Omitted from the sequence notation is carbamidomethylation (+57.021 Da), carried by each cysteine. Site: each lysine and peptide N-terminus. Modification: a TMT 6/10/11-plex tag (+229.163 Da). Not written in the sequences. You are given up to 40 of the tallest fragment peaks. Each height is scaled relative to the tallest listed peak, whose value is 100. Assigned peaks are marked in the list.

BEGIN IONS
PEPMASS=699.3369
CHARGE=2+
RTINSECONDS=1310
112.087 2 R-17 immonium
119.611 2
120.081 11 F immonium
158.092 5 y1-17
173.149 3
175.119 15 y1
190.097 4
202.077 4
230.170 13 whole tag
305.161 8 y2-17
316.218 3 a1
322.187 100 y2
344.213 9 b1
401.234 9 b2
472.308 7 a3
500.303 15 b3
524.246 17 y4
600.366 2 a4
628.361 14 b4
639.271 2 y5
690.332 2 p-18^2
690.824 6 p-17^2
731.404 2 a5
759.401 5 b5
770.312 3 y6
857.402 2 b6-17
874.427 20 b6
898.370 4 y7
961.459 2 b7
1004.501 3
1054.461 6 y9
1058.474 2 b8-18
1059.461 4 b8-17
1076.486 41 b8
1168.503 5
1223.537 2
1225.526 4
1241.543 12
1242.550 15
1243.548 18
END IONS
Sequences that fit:
1. NGVQMDSDFR	99%
Modified residues: only the fixed ones | Molecular formula: C55[13C]4H93N16[15N]O20S | Theoretical neutral mass: 1396.6608 Da | Share of listed intensity explained: 82% | Backbone bonds with an ion: 9 of 9 | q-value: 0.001 | Precursor neutral mass: 1396.659 Da

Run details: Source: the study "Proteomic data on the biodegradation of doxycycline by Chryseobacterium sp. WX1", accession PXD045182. The sample derives from Chryseobacterium sp. P567. Recorded for this sample: strain: WX1; material: cells; time: 24 h; medium: doxycycline degradation medium. Peptides were produced with trypsin as the protease. Acquisition details: instrument Orbitrap Exploris 480, fragmentation HCD.